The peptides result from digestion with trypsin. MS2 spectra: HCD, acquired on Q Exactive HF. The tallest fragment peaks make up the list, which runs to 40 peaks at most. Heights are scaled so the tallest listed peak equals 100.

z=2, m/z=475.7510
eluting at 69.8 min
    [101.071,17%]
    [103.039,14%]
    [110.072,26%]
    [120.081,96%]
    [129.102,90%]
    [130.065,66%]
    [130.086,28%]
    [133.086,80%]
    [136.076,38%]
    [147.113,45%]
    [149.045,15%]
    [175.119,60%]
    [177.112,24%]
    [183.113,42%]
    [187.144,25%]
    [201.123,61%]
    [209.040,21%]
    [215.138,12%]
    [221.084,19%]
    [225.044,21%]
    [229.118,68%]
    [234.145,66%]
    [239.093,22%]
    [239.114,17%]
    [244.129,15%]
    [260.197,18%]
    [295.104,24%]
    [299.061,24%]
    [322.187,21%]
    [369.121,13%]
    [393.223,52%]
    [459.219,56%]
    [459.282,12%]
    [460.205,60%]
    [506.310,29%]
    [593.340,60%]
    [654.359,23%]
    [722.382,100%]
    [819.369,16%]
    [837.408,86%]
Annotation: 175.119 is y_1 +R; 322.187 is y_2 +F; 393.223 is y_3 +A; 506.310 is y_4 +I; 593.340 is y_5 +S; 722.382 is y_6 +E; 837.408 is y_7 +D; 229.118 is b_2 +LD; 201.123 is a_2; 120.081 is Imm-F
Top candidate: LDESIAFR [99%]
Monoisotopic mass: 949.4869 Da
Error: +0.6 ppm
Matched intensity: 40%
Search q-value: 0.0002
Neutral mass: 949.487 Da